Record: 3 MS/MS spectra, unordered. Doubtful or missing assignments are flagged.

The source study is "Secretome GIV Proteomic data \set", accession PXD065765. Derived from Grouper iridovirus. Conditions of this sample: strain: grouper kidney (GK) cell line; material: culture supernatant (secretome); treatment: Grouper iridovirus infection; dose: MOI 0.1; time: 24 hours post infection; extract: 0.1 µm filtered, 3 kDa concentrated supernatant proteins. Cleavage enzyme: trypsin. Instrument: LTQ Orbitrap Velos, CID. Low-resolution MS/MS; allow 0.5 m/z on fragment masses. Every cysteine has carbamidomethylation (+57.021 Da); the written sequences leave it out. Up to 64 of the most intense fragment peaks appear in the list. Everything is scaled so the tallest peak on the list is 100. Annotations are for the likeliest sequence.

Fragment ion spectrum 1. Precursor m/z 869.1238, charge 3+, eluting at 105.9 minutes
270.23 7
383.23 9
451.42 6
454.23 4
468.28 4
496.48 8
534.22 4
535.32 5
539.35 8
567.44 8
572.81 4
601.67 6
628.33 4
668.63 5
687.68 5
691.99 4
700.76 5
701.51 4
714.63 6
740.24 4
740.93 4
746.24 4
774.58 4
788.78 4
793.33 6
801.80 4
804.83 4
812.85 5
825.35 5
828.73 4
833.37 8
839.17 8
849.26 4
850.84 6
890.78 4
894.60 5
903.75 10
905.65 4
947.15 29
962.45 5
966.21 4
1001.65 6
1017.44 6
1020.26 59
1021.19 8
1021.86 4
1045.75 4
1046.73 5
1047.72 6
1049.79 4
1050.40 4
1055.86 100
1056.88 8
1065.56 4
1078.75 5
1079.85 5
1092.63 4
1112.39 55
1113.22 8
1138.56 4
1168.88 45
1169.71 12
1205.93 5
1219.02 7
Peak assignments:
270.23	b3
383.23	b4
567.44	b6
714.63	b7
839.17	y13++
1020.26	y16++
1055.86	y17++ or b18++
1092.63	b10
1112.39	y18++
1168.88	y19++
1205.93	b11
Putative peptide: GLVLIAFSQYLQQCPFDEHVKL
Confidence in the match: 99%
Alternative assignments: none found
Matched intensity: 51%
Protein match: Albumin (ALB, P02769)
Location: 45-66

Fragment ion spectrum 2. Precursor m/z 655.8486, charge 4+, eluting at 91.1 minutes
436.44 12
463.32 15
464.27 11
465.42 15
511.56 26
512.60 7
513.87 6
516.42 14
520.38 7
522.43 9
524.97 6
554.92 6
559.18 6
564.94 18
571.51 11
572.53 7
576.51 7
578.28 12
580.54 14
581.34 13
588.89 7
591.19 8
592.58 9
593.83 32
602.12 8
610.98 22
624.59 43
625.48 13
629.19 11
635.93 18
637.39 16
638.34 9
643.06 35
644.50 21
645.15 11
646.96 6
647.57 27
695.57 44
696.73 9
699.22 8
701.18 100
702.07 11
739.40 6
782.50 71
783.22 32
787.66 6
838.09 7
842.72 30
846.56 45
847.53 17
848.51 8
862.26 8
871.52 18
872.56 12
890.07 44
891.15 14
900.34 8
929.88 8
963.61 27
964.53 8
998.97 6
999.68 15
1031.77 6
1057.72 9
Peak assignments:
436.44	y7++
465.42	b9++
511.56	b5
512.60	b5 iso1
580.54	y9++
593.83	y14+++
602.12	b11-H2O++
610.98	b11++
624.59	b6
625.48	b6 iso1
643.06	y15+++
644.50	y10++
695.57	b7
696.73	b7 iso1
701.18	y11++
782.50	y12++
842.72	b8
846.56	y13++
871.52	y7
872.56	y7 iso1
890.07	y14++
963.61	y15++
998.97	y16++
1057.72	b10
Putative peptide: KGLVLIAFSQYLQQCPFDEHVK
Confidence in the match: 99%
Alternative assignments: none found
Matched intensity: 60%
Protein match: Albumin (ALB, P02769)
Location: 44-65

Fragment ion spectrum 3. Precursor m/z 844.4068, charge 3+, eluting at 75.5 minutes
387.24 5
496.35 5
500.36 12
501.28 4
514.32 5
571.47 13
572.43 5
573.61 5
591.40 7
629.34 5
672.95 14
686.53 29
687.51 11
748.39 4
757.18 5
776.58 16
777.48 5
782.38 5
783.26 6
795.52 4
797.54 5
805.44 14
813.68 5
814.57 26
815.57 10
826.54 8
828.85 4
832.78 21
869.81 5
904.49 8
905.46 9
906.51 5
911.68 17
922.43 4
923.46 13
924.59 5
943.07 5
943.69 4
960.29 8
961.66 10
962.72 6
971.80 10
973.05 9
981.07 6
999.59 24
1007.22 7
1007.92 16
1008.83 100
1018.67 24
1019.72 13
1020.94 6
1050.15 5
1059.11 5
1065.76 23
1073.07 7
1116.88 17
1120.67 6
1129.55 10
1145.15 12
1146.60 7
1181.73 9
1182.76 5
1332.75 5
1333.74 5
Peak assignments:
387.24	y3
500.36	y4
571.47	y5
572.43	y5 iso1
591.40	y10++
686.53	y6
687.51	y6 iso1
776.58	b13-H2O++
797.54	y7-NH3
814.57	y7
815.57	y7 iso1
904.49	b7-H2O
905.46	b7-NH3
906.51	b7-NH3 iso1
922.43	b7
943.07	y16++
961.66	y8
962.72	y8 iso1
1018.67	y9
1019.72	y9 iso1
1146.60	b9-NH3
1181.73	y10
1182.76	y10 iso1
Putative peptide: QNCDQFEKLGEYGFQN[+0.9840]ALIVR with an M+1 precursor
Confidence in the match: 25%
Alternative assignments: QNCDQFEKLGEYGFQ[+0.9840]N[+0.9840]ALIVR (prob. 20%); QNCDQ[+0.9840]FEKLGEYGFQN[+0.9840]ALIVR (prob. 5%)